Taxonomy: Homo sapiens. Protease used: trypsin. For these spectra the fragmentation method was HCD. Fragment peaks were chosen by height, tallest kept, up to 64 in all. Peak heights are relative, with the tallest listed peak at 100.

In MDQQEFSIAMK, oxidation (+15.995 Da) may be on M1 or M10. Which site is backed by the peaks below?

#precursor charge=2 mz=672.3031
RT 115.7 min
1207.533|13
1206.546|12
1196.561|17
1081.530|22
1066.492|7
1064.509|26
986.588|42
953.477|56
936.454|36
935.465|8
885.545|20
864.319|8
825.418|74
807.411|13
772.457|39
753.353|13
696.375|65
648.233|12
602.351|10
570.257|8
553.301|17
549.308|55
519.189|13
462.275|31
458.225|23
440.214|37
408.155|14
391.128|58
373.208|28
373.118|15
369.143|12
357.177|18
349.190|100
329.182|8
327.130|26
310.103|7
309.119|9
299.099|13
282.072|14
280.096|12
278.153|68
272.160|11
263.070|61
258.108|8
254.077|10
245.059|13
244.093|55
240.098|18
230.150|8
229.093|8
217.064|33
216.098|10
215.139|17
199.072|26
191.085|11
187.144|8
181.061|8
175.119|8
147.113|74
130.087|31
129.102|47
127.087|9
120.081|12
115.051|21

It is M1, and not M10, that fits y2 at 278.153, y3 at 349.190 and y7 at 825.418. The modified site is M1, giving M[Oxidation]DQQEFSIAMK.

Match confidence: firm
Fragment assignments: 147.113 -> y1; 278.153 -> y2; 349.190 -> y3; 462.275 -> y4; 549.308 -> y5; 696.375 -> y6; 825.418 -> y7; 953.477 -> y8; 1081.530 -> y9; 1196.561 -> y10; 263.070 -> b2; 391.128 -> b3; 519.189 -> b4; 648.233 -> b5; 129.102 -> y1-H2O; 130.087 -> y1-NH3; 807.411 -> y7-H2O; 935.465 -> y8-H2O; 936.454 -> y8-NH3; 1064.509 -> y9-NH3; 199.072 -> b2-CH4SO; 245.059 -> b2-H2O; 327.130 -> b3-CH4SO; 373.118 -> b3-H2O; 864.319 -> b7-H2O; 216.098 -> int(DQ-CO); 240.098 -> int(QE-H2O); 244.093 -> int(DQ); 258.108 -> int(QE); 272.160 -> int(SIA); 120.081 -> immonium F